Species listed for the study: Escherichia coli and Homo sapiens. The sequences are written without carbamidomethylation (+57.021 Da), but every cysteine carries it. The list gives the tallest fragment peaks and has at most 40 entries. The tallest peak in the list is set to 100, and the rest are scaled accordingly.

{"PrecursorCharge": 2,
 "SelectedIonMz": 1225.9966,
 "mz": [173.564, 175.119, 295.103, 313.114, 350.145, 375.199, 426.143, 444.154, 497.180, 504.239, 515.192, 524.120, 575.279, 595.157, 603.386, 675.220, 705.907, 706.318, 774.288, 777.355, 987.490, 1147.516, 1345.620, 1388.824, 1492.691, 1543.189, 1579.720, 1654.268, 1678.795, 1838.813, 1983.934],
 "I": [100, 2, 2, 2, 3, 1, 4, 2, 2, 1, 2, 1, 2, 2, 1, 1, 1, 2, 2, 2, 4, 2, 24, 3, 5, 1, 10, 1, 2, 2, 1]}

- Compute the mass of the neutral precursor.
  2449.979 Da [(m/z − 1.00728) × 2].

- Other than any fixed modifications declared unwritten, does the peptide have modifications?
  Yes. On the peptide: phosphorylation on S3.

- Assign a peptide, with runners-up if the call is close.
  ENS(+79.97)MACVSFPTCPLAMAEAER
Probability correct: 99%

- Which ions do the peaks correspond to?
  - y12, 1345.620
- y14, 1579.720
- y13, 1492.691
- y9, 987.490
- y6, 706.318
- y16, 1838.813
- b7-H3PO4, 774.288
- y15, 1678.795
- y7, 777.355
- b5-H2O, 595.157
- b5-H3PO4, 515.192
- y10, 1147.516
- y5, 575.279
- b4-H3PO4, 444.154
- y1, 175.119
- b3-H3PO4, 313.114
- y3, 375.199
- y4, 504.239
- b4-H2O, 524.120
- b6-H3PO4, 675.220

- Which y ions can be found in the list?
  y1, y3, y4, y5, y6, y7, y9, y10, y12, y13, y14, y15 and y16.

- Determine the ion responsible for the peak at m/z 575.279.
  The ion y5 gives the peak at m/z 575.279; it corresponds to the last 5 residues (AEAER), charge 1+.